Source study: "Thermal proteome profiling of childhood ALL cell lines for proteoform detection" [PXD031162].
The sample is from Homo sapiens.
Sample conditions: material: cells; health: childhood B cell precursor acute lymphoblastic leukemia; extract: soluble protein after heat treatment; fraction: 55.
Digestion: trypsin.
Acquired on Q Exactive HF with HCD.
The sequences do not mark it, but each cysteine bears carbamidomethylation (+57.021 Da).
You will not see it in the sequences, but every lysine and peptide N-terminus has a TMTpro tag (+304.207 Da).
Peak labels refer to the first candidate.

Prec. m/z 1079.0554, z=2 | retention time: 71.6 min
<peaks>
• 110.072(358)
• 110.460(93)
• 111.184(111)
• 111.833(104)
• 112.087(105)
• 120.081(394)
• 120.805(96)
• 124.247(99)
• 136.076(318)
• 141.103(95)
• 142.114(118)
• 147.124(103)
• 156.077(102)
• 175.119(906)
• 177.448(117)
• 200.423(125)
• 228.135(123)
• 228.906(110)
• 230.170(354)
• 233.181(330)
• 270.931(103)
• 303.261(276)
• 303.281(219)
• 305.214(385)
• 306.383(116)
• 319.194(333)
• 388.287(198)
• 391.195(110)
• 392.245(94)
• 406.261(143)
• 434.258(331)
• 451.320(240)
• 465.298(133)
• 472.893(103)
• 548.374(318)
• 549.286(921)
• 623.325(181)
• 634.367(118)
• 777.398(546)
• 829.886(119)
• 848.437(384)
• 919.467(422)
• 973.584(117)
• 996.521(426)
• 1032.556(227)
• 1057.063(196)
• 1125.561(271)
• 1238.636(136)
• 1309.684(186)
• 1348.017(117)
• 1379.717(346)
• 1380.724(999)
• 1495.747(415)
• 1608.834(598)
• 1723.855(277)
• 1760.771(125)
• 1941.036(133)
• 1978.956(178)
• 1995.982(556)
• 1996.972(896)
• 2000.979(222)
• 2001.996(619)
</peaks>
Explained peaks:
175.12,y1 +R
391.20,y3 +SE
996.52,y8
1125.56,y9 +E
1238.64,y10 +I
1309.68,y11 +A
1380.72,y12 +A
1495.75,y13 +D
1608.83,y14 +I
1723.86,y15 +D
434.26,b1 +E
549.29,b2 +D
777.40,b4 +ID
848.44,b5 +A
919.47,b6 +A
1032.56,b7 +I
406.26,a1
634.37,a3
112.09,immonium R-NH3
136.08,immonium Y
305.21,tag ion
Leading candidate: EDIDAAIETYN(deam)LLSER
ID confidence: medium, 80%
Next best: something unlisted, very low, 20%
Measured neutral mass: 2156.096 Da